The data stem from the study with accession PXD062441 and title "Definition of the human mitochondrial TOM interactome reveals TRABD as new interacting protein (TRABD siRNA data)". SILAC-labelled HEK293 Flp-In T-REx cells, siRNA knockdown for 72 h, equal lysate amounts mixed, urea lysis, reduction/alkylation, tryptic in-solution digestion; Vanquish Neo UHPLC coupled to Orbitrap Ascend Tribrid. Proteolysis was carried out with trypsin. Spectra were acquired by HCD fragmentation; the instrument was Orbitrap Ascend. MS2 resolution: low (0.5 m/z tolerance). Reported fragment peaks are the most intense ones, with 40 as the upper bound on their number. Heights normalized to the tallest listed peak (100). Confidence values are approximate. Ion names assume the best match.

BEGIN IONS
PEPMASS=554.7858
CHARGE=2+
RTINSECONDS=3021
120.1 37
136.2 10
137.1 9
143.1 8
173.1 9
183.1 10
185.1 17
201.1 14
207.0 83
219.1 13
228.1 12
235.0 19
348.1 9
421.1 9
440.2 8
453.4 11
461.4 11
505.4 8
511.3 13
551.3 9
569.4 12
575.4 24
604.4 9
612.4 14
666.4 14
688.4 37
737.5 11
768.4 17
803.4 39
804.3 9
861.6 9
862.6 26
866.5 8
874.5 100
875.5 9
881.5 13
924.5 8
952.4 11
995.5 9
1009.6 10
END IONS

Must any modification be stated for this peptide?
Yes - a heavy SILAC label on R9.

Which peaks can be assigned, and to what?
m/z 185.1: y1 +R[Label:13C(6)15N(4)]
m/z 348.1: y2 +Y
m/z 461.4: y3 +L
m/z 575.4: y4 +N
m/z 688.4: y5 +I
m/z 803.4: y6 +D
m/z 874.5: y7 +A
m/z 511.3: y8(2+) +F
m/z 235.0: b2 +SF
m/z 421.1: b4 +AD
m/z 924.5: b8
m/z 207.0: a2
m/z 120.1: imm. F
m/z 136.2: imm. Y
m/z 804.3: y6 iso1
m/z 875.5: y7 iso1

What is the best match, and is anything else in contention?
SFADINLYR[Label:13C(6)15N(4)] (99%)

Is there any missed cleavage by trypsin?
Missed cleavages: none.

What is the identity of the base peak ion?
m/z 874.5 is labelled y7, which refers to the last 7 residues (ADINLYR), charge 1+.

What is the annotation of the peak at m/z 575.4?
That peak, m/z 575.4, is y4: the last 4 residues (NLYR), charge 1+.